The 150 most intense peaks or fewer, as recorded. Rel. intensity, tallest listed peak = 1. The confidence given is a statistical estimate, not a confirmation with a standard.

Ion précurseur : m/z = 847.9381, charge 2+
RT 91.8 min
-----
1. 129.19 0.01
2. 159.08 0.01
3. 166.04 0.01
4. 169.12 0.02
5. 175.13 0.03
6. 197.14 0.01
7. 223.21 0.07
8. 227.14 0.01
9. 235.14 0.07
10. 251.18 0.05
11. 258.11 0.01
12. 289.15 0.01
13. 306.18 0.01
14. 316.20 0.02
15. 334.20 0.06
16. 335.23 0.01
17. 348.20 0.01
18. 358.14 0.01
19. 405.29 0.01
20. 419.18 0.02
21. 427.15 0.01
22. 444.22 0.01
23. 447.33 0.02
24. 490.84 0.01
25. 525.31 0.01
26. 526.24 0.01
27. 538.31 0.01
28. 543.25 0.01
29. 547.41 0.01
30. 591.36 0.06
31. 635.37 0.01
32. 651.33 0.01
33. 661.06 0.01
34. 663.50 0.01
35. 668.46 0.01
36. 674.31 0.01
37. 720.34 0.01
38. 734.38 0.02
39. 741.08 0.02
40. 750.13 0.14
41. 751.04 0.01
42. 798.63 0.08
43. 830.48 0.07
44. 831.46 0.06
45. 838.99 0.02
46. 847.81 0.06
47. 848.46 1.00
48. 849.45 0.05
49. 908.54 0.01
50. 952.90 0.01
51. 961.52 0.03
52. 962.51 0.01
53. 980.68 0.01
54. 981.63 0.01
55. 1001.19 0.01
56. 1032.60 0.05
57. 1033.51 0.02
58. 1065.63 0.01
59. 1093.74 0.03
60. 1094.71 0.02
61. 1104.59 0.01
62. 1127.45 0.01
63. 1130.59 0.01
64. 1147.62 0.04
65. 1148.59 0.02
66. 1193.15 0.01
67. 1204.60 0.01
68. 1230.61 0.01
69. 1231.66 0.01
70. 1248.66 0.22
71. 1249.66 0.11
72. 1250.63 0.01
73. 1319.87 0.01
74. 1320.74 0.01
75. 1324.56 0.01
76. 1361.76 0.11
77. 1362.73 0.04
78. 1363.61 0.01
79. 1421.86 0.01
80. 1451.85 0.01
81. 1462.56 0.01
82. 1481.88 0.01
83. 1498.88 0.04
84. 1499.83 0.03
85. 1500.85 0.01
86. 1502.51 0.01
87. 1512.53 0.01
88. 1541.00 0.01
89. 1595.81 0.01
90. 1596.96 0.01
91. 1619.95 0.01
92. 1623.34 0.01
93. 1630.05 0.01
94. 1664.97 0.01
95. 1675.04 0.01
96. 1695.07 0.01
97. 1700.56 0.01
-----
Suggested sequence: VPHITDAIQEWVMR
Confidence: 99%
Modifications: none | Molecular formula: C76H119N21O21S | Theoretical neutral mass: 1693.8610 Da | Error: +0.4 ppm | Explained intensity: 44% | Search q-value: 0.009 | Measured neutral mass: 1693.862 Da
Marked peaks: 1248.66 = y10, 750.13 = y12++, 1249.66 = y10 M+1, 1361.76 = y11, 798.63 = y13++, 830.48 = y6-H2O, 334.20 = b3, 591.36 = y4, 1032.60 = y8, 1147.62 = y9, 1498.88 = y12, 1362.73 = y11 M+1, 175.13 = y1, 961.52 = y7, 1499.83 = y12 M+1, 838.99 = precursor-H2O++, 316.20 = b3-H2O, 1033.51 = y8 M+1, 447.33 = b4, 741.08 = y12-H2O++, 734.38 = b7, 1148.59 = y9 M+1, 169.12 = a2, 720.34 = y5, 289.15 = y2-NH3, 159.08 = W immonium, 405.29 = y3, 962.51 = y7 M+1, 635.37 = a6, 197.14 = b2, 1230.61 = y10-H2O, 663.50 = b6, 1104.59 = b10, 1130.59 = y9-NH3

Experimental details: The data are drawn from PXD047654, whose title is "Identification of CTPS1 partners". The sample was obtained from Homo sapiens. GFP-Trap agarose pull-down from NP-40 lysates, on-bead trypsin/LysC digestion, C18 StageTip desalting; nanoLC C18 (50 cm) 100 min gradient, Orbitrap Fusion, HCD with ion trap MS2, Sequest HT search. The digesting enzyme was trypsin. Measured on Orbitrap Fusion (HCD). Low-resolution MS/MS; allow 0.5 m/z on fragment masses.